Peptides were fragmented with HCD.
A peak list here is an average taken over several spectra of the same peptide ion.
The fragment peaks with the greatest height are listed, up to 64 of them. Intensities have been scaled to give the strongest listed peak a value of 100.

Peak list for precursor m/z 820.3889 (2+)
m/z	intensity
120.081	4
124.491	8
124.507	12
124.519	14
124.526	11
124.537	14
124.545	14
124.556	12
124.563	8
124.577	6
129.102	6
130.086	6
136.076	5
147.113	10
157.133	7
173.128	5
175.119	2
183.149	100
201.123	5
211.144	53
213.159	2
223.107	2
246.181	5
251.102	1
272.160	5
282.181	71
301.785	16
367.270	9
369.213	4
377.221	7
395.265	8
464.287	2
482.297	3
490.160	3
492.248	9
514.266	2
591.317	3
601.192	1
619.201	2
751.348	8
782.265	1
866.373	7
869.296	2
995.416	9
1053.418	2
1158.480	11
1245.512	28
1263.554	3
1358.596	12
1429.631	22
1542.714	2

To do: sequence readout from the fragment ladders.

A precursor at m/z 820.3889 with charge 2+ means a neutral mass of 1638.763 Da.

y ions in order from the C-terminus, measured from water plus a proton (19.018):
y1 147.113: +128.095 = K
y2 246.181: +99.068 = V
y3 377.221: +131.040 = M
y4 492.248: +115.027 = D
y5 591.317: +99.069 = V
y? 751.348: +160.031 = a gap that could be C + G
y? 866.373: +115.025 = D
y? 995.416: +129.043 = E
y? 1158.480: +163.064 = Y
y? 1245.512: +87.032 = S
y? 1358.596: +113.084 = L/I
y? 1429.631: +71.035 = A
y? 1542.714: +113.083 = L/I
Mass difference, last y ion to MH+: 97.06 = P

b ladder as read from the N-terminus, with a proton (1.007) as the base:
b2 211.144: +210.137 = a gap that could be L/I + P
b3 282.181: +71.037 = A
b4 395.265: +113.084 = L/I
b5 482.297: +87.032 = S
b? 1263.554: +781.257 = a gap (residues unknown)
Spacing between the final b ion and MH+ minus water: 358.21 = a gap (residues unknown)

The steps fix PLALSYED{160.031}VDMVK, where a mass stands for residues that they leave open. Leu and Ile weigh the same, so both are written L.

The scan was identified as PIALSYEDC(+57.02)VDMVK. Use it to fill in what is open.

160.031 = C(+57.02) (calculated 160.031)
Total: 1638.763 Da calculated, 1638.763 Da from the precursor.

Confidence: almost certain
Peaks accounted for: {"183.149": "a2", "282.181": "b3", "211.144": "b2", "1245.512": "y10", "1429.631": "y12", "1358.596": "y11", "1158.480": "y9", "147.113": "y1", "492.248": "y4", "995.416": "y8", "367.270": "a4", "751.348": "y6", "395.265": "b4", "866.373": "y7", "377.221": "y3", "129.102": "y1-H2O", "130.086": "y1-NH3", "136.076": "Imm-Y", "246.181": "y2", "201.123": "int. LS", "173.128": "int. LS-CO", "272.160": "int. ALS", "482.297": "b5", "591.317": "y5", "490.160": "int. DC(+57.02)VD", "1263.554": "b11", "1542.714": "y13", "223.107": "int. SY-CO", "464.287": "b5-H2O", "251.102": "int. SY"}